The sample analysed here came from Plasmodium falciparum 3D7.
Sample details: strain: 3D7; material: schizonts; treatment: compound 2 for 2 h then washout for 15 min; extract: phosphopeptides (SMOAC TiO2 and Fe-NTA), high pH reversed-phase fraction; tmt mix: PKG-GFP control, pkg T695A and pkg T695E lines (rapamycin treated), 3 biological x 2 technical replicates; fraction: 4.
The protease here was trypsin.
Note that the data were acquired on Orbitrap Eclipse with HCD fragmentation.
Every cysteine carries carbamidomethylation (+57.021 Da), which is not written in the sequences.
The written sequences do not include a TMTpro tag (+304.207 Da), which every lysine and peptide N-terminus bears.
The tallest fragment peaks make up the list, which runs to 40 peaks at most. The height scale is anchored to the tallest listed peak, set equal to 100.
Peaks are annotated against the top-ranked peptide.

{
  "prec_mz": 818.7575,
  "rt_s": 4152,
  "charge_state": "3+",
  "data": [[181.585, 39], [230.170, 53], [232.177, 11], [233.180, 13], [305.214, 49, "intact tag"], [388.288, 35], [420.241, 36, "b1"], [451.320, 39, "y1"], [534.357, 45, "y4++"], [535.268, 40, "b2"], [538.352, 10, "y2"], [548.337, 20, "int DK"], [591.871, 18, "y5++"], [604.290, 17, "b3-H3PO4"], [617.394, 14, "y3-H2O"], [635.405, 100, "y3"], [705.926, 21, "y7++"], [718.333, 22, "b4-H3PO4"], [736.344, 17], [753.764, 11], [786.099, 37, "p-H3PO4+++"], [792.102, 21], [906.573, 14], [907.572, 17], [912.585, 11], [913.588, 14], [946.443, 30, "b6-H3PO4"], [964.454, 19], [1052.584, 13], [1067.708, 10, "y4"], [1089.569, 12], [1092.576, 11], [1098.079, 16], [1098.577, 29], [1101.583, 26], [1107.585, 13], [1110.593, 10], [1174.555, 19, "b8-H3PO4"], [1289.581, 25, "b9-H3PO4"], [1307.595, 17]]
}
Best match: DDS[+79.9663]NIDLDDKPSK
Posterior probability: 99%
Modifications: phosphorylation on S3
Theoretical neutral mass: 2453.2509 Da
Explained intensity: 57%
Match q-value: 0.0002
Order taken from the database: S3-D6, L7-D8